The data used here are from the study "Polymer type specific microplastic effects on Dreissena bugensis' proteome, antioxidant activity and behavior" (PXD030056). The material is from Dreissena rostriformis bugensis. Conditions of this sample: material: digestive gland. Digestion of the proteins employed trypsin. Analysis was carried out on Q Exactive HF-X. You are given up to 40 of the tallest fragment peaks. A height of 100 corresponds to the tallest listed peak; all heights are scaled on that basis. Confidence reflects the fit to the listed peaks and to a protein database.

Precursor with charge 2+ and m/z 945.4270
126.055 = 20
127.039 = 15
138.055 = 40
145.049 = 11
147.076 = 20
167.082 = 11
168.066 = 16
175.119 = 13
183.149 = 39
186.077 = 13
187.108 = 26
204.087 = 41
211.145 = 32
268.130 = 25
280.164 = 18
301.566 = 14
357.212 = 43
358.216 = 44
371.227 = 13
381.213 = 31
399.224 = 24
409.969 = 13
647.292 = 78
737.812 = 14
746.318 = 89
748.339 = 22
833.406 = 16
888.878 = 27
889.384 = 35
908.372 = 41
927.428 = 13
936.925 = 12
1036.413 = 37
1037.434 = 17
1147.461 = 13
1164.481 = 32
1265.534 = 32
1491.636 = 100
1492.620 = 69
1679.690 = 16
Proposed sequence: LPSTPETQQC[Carbamidomethyl]TPNTC[Carbamidomethyl]R, 99%
Modifications: carbamidomethylation on C10 and carbamidomethylation on C15 | Explained intensity: 60% | Cleavages seen: 10 of 15 | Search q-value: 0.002 | Protein: Vitellogenin domain-containing protein (DPMN_026668, A0A9D4LTV2) | Neutral mass: 1888.839 Da | Termini: one end was not made by the enzyme
Matched peaks: 175.119 (y1+); 183.149 (a2+); 211.145 (b2+); 280.164 (b3-H2O+); 371.227 (a4+); 381.213 (b4-H2O+); 399.224 (b4+); 647.292 (y5+); 737.812 (y12-NH3++); 746.318 (y12++); 748.339 (y6+); 888.878 (y15++); 889.384 (y15++ M+1); 908.372 (y7+); 936.925 (prec-NH3++); 1036.413 (y8+); 1147.461 (y9-NH3+); 1164.481 (y9+); 1265.534 (y10+); 1491.636 (y12+); 1679.690 (y14+)